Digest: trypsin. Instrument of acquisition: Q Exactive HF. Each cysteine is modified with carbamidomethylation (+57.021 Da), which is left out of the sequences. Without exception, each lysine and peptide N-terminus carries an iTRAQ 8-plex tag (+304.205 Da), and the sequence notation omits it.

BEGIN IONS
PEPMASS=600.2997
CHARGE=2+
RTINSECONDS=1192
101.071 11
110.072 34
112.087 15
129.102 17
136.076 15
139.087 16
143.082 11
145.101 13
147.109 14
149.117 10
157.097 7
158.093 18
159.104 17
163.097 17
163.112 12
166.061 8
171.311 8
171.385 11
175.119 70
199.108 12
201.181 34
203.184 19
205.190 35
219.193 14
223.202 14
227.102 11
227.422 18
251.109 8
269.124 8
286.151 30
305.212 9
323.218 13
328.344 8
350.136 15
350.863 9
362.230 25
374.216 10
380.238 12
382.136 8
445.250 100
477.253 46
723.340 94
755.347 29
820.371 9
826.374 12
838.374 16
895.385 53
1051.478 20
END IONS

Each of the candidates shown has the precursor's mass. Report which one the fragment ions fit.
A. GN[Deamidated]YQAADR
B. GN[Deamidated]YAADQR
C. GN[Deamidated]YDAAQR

Pick C, GN[Deamidated]YDAAQR. Matches (b and y ions) = 5 for A, 5 for B and 9 for C.

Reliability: 98%
Ion assignments: 445.250: y4 | 723.340: y6 | 175.119: y1 | 477.253: b2 | 286.151: y2-17 | 755.347: b4 | 362.230: b1 | 158.093: y1-17 | 838.374: y7 | 112.087: immonium R-17 | 350.136: internal-YDA | 136.076: immonium Y | 826.374: b5 | 101.071: immonium Q | 143.082: internal-AA | 374.216: y3 | 820.371: y7-18 | 305.212: cleaved tag